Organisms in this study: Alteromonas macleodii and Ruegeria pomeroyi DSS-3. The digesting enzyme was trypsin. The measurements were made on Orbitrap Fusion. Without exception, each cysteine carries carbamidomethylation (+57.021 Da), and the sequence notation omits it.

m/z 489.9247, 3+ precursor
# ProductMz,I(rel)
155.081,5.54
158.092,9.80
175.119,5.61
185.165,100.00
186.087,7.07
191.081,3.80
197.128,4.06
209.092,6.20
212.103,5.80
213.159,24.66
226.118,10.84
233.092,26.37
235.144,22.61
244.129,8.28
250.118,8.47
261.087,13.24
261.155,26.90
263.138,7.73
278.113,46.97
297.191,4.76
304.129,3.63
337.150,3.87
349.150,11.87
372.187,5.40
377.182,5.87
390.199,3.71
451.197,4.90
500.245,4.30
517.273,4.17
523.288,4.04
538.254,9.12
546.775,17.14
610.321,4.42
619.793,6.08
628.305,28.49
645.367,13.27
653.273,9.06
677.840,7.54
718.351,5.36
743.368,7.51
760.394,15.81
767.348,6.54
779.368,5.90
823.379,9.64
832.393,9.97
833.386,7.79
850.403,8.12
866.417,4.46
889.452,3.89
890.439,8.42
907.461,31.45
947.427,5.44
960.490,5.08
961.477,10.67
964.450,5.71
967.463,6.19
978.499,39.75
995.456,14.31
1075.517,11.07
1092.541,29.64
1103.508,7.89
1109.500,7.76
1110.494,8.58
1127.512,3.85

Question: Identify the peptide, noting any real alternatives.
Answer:
1. IVYNAFDRVENK (confidence 99%)

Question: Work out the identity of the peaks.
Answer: 158.092 = int NA-CO; 185.165 = a2; 186.087 = int NA; 213.159 = b2; 235.144 = int VY-CO; 244.129 = y2-NH3; 250.118 = int YN-CO; 261.155 = y2; 263.138 = int VY; 278.113 = int YN; 349.150 = int YNA; 372.187 = y3-H2O; 377.182 = int VYN; 390.199 = y3; 500.245 = int DRVE; 546.775 = y9^2+; 619.793 = y10-NH3^2+; 628.305 = y10^2+; 645.367 = y5; 677.840 = y11^2+; 743.368 = y6-NH3; 760.394 = y6; 889.452 = y7-H2O; 890.439 = y7-NH3; 907.461 = y7; 960.490 = y8-H2O; 978.499 = y8; 1075.517 = y9-NH3; 1092.541 = y9

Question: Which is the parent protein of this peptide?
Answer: Small ribosomal subunit protein uS7 (rpsG, Q5LMR3, Ruegeria pomeroyi), residues 42 to 53.

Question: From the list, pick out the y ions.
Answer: y2, y3, y5, y6, y7, y8, y9, y10 and y11.

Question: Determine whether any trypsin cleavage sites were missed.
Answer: n = 1; after R8.